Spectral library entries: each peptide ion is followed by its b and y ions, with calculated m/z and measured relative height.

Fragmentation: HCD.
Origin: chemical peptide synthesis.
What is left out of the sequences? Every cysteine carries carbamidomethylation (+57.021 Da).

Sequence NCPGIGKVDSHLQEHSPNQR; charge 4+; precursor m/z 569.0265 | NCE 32
175.1190 17 y1
275.0808 39 b2
498.2363 9 y8^2+
514.2732 34 y4
554.7783 8 y9^2+
577.9556 9 y15^3+
601.3052 22 y5
615.6503 11 y16^3+
623.3078 10 y10^2+
634.6574 33 y17^3+
666.8238 17 y11^2+
667.0083 100 y18^3+
724.3373 16 y12^2+
738.3641 17 y6
773.8715 16 y13^2+
837.9189 5 y14^2+
866.4297 30 y15^2+
867.4067 16 y7
951.4825 14 y17^2+
995.4653 7 y8

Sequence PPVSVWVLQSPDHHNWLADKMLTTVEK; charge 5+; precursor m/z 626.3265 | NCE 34
147.1128 49 y1
195.1128 6 b2
276.1554 24 y2
294.1812 44 b3
375.2238 13 y3
381.2133 37 b4
475.2730 8 y8^2+
480.2816 77 b5
532.7864 8 y9^2+
568.3050 10 y10^2+
577.3192 25 y5
608.3138 28 y15^3+
624.8470 14 y11^2+
627.3128 52 b16^3+
666.3610 100 b6
679.0070 14 y17^3+
690.4033 24 y6
708.0177 23 y18^3+
765.4294 74 b7
788.3986 17 y20^3+
821.4437 24 y7
843.4376 9 y14^2+
847.4259 23 b15^2+
878.5134 12 b8
911.9670 9 y15^2+
949.5387 10 y8
969.4805 15 y16^2+
1018.0069 14 y17^2+
1061.5229 16 y18^2+
1135.6028 16 y10

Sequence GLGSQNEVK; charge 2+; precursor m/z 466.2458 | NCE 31
147.1128 11 y1
171.1128 28 b2
228.1343 5 b3
246.1812 11 y2
309.1663 1 y5^2+
315.1663 1 b4
352.6823 2 y6^2+
375.2238 3 y3
381.1931 1 y7^2+
437.7351 2 y8^2+
443.2249 1 b5
489.2667 11 y4
557.2678 1 b6
617.3253 9 y5
704.3574 12 y6
761.3788 100 y7
785.3788 1 b8